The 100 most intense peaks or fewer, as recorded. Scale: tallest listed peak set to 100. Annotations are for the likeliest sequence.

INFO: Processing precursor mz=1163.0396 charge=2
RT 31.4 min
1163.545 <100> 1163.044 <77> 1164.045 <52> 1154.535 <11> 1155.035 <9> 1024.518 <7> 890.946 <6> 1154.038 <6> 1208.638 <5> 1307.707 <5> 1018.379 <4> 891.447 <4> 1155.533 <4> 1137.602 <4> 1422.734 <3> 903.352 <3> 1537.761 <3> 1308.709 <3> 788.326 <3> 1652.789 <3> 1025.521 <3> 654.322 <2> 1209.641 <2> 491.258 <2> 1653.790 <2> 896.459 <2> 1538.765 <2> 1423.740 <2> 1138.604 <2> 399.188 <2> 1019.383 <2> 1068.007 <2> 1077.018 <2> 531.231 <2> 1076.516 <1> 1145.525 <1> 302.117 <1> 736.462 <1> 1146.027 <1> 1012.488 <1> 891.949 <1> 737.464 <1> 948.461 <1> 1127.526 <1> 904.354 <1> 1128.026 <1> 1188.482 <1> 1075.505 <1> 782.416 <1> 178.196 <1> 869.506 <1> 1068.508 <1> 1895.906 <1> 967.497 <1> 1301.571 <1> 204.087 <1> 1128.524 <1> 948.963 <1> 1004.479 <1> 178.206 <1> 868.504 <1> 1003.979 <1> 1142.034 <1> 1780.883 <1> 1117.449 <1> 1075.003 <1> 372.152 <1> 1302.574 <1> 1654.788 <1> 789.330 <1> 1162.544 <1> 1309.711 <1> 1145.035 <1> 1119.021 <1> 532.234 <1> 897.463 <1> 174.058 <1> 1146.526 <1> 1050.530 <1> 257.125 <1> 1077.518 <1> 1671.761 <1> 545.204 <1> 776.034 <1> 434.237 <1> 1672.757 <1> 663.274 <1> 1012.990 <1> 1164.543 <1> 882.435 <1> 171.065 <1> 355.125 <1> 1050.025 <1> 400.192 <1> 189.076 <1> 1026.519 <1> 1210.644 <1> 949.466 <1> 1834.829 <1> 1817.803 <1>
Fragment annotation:
* 174.058 = b_1
* 257.125 = internal QQ
* 302.117 = b_2
* 372.152 = internal QQD
* 434.237 = y_4
* 491.258 = y_5
* 545.204 = b_4
* 654.322 = y_6
* 782.416 = y_7
* 788.326 = b_6
* 789.330 = b_6 isotope
* 882.435 = y_17-NH3 2+
* 890.946 = y_17 2+
* 891.447 = y_17 2+ isotope
* 891.949 = y_17 2+ 2nd isotope
* 896.459 = y_8
* 897.463 = y_8 isotope
* 903.352 = b_7
* 904.354 = b_7 isotope
* 948.461 = y_18 2+
* 948.963 = y_18 2+ isotope
* 949.466 = y_18 2+ 2nd isotope
* 967.497 = y_9
* 1003.979 = y_19-NH3 2+
* 1004.479 = y_19-NH3 2+ isotope
* 1012.488 = y_19 2+
* 1012.990 = y_19 2+ isotope
* 1018.379 = b_8
* 1019.383 = b_8 isotope
* 1024.518 = y_10
* 1025.521 = y_10 isotope
* 1026.519 = y_10 2nd isotope
* 1068.007 = y_20-NH3 2+
* 1068.508 = y_20-NH3 2+ isotope
* 1075.003 = b_19 2+
* 1075.505 = b_19 2+ isotope
* 1076.516 = y_20 2+
* 1077.018 = y_20 2+ isotope
* 1077.518 = y_20 2+ 2nd isotope
* 1117.449 = b_9
* 1137.602 = y_11
* 1138.604 = y_11 isotope
* 1154.038 = prec-H2O 2+
* 1154.535 = prec-NH3 2+
* 1155.035 = prec-NH3 2+ isotope
* 1155.533 = prec-NH3 2+ 2nd isotope
* 1163.044 = prec 2+
* 1163.545 = prec 2+ isotope
* 1164.045 = prec 2+ 2nd isotope
* 1164.543 = prec 2+ 3rd isotope
* 1188.482 = b_10
* 1208.638 = y_12
* 1209.641 = y_12 isotope
* 1210.644 = y_12 2nd isotope
* 1301.571 = b_11
* 1302.574 = b_11 isotope
* 1307.707 = y_13
* 1308.709 = y_13 isotope
* 1309.711 = y_13 2nd isotope
* 1422.734 = y_14
* 1423.740 = y_14 isotope
* 1537.761 = y_15
* 1538.765 = y_15 isotope
* 1652.789 = y_16
* 1653.790 = y_16 isotope
* 1654.788 = y_16 2nd isotope
* 1671.761 = b_15
* 1672.757 = b_15 isotope
* 1780.883 = y_17
* 1817.803 = b_16-NH3
* 1834.829 = b_16
* 1895.906 = y_18
Best match: [Acetyl]-MQQDKDDDVALGANKYGTRSA, probability 99%
Calculated mass: 2324.0703 Da | Error: -2.4 ppm | Protein match: Uncharacterized protein (LOC112281367, A9SPX3) | Taxon: Physcomitrium patens

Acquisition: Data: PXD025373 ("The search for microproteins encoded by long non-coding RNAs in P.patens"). Sample species: Physcomitrium patens. The sample: material: gametophore; extract: endogenous peptides. No protease step here; the peptides were measured undigested. Instrument used: Q Exactive HF. Fragmentation used: HCD.